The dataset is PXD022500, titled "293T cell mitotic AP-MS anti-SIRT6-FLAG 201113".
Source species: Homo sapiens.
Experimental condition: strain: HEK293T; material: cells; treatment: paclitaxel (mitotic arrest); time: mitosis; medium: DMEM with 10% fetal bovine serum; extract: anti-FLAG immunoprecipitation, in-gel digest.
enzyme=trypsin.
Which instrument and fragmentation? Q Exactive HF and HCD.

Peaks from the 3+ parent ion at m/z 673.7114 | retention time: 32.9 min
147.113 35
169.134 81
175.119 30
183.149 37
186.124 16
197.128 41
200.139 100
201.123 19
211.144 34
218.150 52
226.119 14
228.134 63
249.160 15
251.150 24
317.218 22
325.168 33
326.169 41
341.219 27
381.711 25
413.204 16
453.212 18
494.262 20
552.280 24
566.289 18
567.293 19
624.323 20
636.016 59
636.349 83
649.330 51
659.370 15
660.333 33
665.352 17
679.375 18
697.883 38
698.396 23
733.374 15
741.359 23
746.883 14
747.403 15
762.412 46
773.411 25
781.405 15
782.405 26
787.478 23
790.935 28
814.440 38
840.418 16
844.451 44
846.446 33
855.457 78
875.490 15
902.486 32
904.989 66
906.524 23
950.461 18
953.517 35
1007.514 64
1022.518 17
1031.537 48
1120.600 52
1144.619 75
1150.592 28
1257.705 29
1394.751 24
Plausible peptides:
* LPVESVHILEDKENVVAK, confident
PTMs: none
Formula: C90H151N23O29
Error: +3.7 ppm
Share of listed intensity explained: 54%
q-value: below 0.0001
Order not fixed by the main ion series: S5-V6, D11-K12, E13-V15
Identified fragments:
147.113 35 y1
169.134 81 none
175.119 30 none
183.149 37 a2
186.124 16 none
197.128 41 none
200.139 100 y2-H2O
201.123 19 y2-NH3
211.144 34 b2
218.150 52 y2
226.119 14 none
228.134 63 none
249.160 15 none
251.150 24 none
317.218 22 y3
325.168 33 none
326.169 41 int PVE
341.219 27 none
381.711 25 b7 2+
413.204 16 int PVES
453.212 18 int ESVH
494.262 20 none
552.280 24 none
566.289 18 none
567.293 19 none
624.323 20 none
636.016 59 y17 3+
636.349 83 y17 3+ iso1
649.330 51 int PVESVH
659.370 15 y6
660.333 33 none
665.352 17 none
679.375 18 none
697.883 38 y12 2+
698.396 23 none
733.374 15 none
741.359 23 none
746.883 14 none
747.403 15 none
762.412 46 b7
773.411 25 none
781.405 15 none
782.405 26 none
787.478 23 none
790.935 28 y14 2+
814.440 38 none
840.418 16 none
844.451 44 none
846.446 33 y15-H2O 2+
855.457 78 y15 2+
875.490 15 b8
902.486 32 y8
904.989 66 y16 2+
906.524 23 none
950.461 18 none
953.517 35 y17 2+
1007.514 64 none
1022.518 17 none
1031.537 48 y9
1120.600 52 none
1144.619 75 y10
1150.592 28 none
1257.705 29 y11
1394.751 24 y12